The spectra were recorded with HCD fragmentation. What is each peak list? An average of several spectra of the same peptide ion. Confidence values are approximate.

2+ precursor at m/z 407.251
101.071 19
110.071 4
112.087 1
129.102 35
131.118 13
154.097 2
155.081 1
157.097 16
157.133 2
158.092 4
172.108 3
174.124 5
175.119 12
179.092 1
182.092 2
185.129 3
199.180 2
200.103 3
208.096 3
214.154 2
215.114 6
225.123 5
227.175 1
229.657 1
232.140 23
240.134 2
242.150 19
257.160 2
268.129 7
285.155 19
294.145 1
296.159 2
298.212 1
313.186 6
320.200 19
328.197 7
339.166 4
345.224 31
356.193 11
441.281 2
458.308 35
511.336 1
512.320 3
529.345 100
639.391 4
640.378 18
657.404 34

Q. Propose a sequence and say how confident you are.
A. (+43.01)-LQALLGR (confidence 99%)

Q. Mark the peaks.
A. y5 = 529.345, a1 = 129.102, y4 = 458.308, y6 = 657.404, y3 = 345.224, y2 = 232.140, b2 = 285.155, immonium Q = 101.071, y6-NH3 = 640.378, b1 = 157.097, y1 = 175.119, b3 = 356.193, a3 = 328.197, b2-NH3 = 268.129, QAL internal = 313.186, y2-NH3 = 215.114, b3-NH3 = 339.166, y1-NH3 = 158.092, AL internal = 185.129, QA internal = 200.103, QA-CO internal = 172.108, y5-NH3 = 512.320, a2 = 257.160, LL-CO internal = 199.180, AL-CO internal = 157.133, y4-NH3 = 441.281, immonium R-NH3 = 112.087, ALL internal = 298.212, y4^2+ = 229.657, LL internal = 227.175

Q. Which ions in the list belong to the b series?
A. b1, b2 and b3.